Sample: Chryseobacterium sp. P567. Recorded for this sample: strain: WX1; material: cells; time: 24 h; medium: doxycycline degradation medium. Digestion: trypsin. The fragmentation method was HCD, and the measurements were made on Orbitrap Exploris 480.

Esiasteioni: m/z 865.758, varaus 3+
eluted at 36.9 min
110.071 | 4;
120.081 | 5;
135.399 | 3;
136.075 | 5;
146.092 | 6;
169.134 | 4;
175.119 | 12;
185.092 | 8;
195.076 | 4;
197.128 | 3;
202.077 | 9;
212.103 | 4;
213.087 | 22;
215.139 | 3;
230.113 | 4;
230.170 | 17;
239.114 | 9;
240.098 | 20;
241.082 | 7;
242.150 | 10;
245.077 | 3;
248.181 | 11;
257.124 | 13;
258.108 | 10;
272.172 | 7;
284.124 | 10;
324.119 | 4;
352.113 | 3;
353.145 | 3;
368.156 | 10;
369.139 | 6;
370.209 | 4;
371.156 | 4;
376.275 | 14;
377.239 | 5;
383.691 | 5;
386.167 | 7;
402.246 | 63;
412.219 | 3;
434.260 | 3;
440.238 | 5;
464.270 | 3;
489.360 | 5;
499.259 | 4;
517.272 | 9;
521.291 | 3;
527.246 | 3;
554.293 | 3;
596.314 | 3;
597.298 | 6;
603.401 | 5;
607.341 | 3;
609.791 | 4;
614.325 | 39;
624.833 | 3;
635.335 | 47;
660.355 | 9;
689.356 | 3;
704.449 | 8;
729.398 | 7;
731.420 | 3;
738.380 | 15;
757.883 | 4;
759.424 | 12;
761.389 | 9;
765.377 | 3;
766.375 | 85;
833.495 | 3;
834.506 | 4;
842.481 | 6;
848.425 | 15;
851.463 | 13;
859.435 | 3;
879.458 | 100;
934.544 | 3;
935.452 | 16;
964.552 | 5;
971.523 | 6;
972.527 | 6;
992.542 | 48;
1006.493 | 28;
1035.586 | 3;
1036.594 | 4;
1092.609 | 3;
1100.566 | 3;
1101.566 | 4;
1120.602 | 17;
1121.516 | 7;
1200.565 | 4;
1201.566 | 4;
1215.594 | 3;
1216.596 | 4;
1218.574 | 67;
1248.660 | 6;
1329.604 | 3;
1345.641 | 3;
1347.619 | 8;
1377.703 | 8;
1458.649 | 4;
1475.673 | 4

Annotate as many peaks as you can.
175.119  y1 +R
402.246  y4 +GGI
517.272  y5 +N(deam)
614.325  y6 +P
761.389  y7 +F
848.425  y8 +S
935.452  y9 +S
1006.493  y10 +A
1121.516  y11 +D
1218.574  y12 +P
609.791  y12²⁺
1347.619  y13 +E
1475.673  y14 +Q
377.239  b1 +(tmt)-F
464.270  b2 +S
521.291  b3 +G
635.335  b4 +N
766.375  b5 +M
879.458  b6 +L
992.542  b7 +I
1120.602  b8 +Q
1248.660  b9 +Q
1377.703  b10 +E
597.298  y6-NH3
1200.565  y12-H2O
1329.604  y13-H2O
1458.649  y14-NH3
607.341  a4
738.380  a5
851.463  a6
964.552  a7
1092.609  a8
185.092  int(PD-CO)
213.087  int(PD)
230.113  int(QE-CO)
240.098  int(QE-H2O)
242.150  int(IQ)
257.124  int(QQ)
258.108  int(QE)
284.124  int(PDA)
368.156  int(QQE-H2O)
370.209  int(IQQ)
371.156  int(PDAS)
386.167  int(QQE)
120.081  immonium F
230.170  cleaved tag
1201.566  y12-H2O M+1

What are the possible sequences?
(tmt)-FSGNMLIQQEPDASSFPN(deam)GGIR, probability 99%

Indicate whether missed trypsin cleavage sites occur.
Zero missed sites.

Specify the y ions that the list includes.
y1, y4, y5, y6, y7, y8, y9, y10, y11, y12, y13 and y14.

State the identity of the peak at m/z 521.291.
m/z 521.291 is due to b3, that is, the first 3 residues (FSG), charge 1+.